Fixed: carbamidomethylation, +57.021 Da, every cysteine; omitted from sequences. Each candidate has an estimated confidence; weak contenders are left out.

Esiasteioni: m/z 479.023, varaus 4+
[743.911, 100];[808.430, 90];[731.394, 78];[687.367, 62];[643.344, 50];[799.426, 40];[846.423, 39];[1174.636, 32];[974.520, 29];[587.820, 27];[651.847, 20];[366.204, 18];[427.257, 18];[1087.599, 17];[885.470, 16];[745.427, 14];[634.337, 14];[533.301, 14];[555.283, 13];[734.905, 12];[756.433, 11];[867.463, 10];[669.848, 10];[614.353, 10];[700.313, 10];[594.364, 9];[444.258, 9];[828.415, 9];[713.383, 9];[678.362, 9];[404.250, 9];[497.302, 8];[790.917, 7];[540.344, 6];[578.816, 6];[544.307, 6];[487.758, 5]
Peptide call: IALELAQSLKDPTEEKK
Probability: 0.99
Modifications: none; Formula: C84H145N21O29; Explained intensity: 85%; Backbone bonds with an ion: 12 of 16; Species: Arabidopsis thaliana
Matched peaks: 366.204 -> y6^2, 404.250 -> y3, 427.257 -> b4, 487.758 -> y8^2, 533.301 -> y4, 540.344 -> b5, 544.307 -> y9^2, 578.816 -> y10-18^2, 587.820 -> y10^2, 634.337 -> y5, 643.344 -> y11-17^2, 651.847 -> y11^2, 678.362 -> y12-18^2, 687.367 -> y12^2, 713.383 -> y6-18, 731.394 -> y6, 734.905 -> y13-18^2, 743.911 -> y13^2, 799.426 -> y14-18^2, 808.430 -> y14^2, 828.415 -> y7-18, 846.423 -> y7, 974.520 -> y8, 1087.599 -> y9, 1174.636 -> y10

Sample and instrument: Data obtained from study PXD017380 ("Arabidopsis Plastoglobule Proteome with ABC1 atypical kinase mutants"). Sample origin: Arabidopsis thaliana. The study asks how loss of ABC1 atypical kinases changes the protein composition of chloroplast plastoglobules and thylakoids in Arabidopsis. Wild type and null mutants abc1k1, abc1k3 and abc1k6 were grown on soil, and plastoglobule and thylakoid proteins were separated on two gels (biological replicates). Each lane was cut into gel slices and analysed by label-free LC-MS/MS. Experimental condition: strain: Col-0; time: 2.5 weeks growth; medium: soil, 16 hour photoperiod. The protease here was trypsin. The instrument used was Q Exactive.